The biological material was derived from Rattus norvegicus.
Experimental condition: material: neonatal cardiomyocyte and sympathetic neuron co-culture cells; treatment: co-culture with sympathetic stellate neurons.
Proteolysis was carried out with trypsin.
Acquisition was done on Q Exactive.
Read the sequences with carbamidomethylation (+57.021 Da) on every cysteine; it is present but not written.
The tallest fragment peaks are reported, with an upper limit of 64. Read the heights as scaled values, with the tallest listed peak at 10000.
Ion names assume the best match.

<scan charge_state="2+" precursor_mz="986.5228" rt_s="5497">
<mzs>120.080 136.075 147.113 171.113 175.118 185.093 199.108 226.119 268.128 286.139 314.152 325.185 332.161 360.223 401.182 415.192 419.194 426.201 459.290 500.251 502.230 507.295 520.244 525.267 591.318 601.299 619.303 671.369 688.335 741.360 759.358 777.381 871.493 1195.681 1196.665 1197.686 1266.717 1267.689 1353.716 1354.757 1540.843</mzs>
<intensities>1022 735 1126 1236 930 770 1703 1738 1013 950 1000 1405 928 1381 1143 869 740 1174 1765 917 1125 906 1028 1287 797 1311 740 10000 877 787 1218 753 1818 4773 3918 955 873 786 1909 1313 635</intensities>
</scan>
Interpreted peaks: y6 at 671.369; y11 at 1195.681; y13 at 1353.716; y8 at 871.493; y4 at 459.290; internal-PQ at 226.119; b2 at 199.108; y3 at 360.223; b6-H2O at 601.299; internal-PDVNV at 525.267; a2 at 171.113; b8-H2O at 759.358; internal-PDVN at 426.201; y1 at 147.113; b5-H2O at 502.230; b5 at 520.244; immonium F at 120.080; b3-H2O at 268.128; internal-PSF-H2O at 314.152; b3 at 286.139; internal-PSF at 332.161; b7-H2O at 688.335; y12 at 1266.717; b4-H2O at 415.192; a6 at 591.318; internal-PS at 185.093; b8 at 777.381; internal-PSFS at 419.194; b6 at 619.303
Top hit: TPSFSVSAPQVSIPDVNVK [near certain]
Elemental formula: C88H142N22O29
Intensity explained: 76%
Cleavages seen: 11 of 18
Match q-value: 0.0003